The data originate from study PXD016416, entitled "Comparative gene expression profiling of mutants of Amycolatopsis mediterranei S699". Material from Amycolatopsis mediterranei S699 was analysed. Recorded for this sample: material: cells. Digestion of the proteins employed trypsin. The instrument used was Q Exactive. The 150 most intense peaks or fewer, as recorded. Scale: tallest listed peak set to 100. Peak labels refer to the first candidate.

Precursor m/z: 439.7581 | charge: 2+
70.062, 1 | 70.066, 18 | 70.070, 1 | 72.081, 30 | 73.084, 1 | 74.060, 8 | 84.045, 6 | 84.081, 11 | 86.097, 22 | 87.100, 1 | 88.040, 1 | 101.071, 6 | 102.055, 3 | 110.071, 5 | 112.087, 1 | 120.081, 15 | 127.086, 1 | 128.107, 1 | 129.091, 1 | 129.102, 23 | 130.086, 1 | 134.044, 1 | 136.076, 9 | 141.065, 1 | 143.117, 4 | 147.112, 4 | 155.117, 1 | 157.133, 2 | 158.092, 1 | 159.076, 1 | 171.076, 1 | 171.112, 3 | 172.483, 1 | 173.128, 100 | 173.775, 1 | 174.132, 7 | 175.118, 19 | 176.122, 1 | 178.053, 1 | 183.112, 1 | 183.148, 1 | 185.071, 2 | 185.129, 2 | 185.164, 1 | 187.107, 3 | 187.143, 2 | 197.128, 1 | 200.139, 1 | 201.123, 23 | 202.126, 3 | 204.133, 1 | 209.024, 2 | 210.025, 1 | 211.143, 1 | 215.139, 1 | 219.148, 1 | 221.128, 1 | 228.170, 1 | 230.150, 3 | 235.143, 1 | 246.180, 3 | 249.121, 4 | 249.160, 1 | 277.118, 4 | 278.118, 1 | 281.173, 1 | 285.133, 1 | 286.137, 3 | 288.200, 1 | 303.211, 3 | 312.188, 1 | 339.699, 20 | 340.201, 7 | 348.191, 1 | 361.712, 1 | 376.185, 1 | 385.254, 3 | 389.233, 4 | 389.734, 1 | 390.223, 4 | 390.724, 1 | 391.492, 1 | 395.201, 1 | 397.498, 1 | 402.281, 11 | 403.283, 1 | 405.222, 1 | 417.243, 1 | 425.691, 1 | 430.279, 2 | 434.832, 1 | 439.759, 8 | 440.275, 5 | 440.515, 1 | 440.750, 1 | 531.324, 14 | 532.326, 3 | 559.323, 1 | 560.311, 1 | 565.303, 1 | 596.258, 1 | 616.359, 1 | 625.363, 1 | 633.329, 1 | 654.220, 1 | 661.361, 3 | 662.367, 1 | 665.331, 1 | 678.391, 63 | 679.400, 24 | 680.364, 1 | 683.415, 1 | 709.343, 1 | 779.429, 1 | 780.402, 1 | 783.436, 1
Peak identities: y1 175.118; y2 303.211; y3 402.281; y4 531.324; y5 678.391; y5++ 339.699; y6++ 389.233; b2 201.123; b3 348.191; y1-NH3 158.092; y3-NH3 385.254; y5-NH3 661.361; b2-H2O 183.112; a1 74.060; a2 173.128; prec++ 439.759; internal-VK 228.170; internal-FE-CO 249.121; internal-FE 277.118; internal-VFE 376.185; Imm-V 72.081; Imm-E-H2O 84.045; Imm-K-NH3 84.081; Imm-E 102.055; Imm-R-NH3 112.087; Imm-F 120.081; Imm-V 13C 73.084; a2 13C 174.132; y1 13C 176.122; b2 13C 202.126; y5++ 13C 340.201; y6++ 13C 389.734; y3 13C 403.283; y4 13C 532.326; y5-NH3 13C 662.367; y5 13C 679.400
Top hit: TVFEVKR, probability 0.99
PTMs: none | Monoisotopic mass: 877.5022 Da | Source protein: MoxR-like ATPase (RAM_25205, A0A9R0NZL5) | Protein positions: 28-34 | Species: Amycolatopsis mediterranei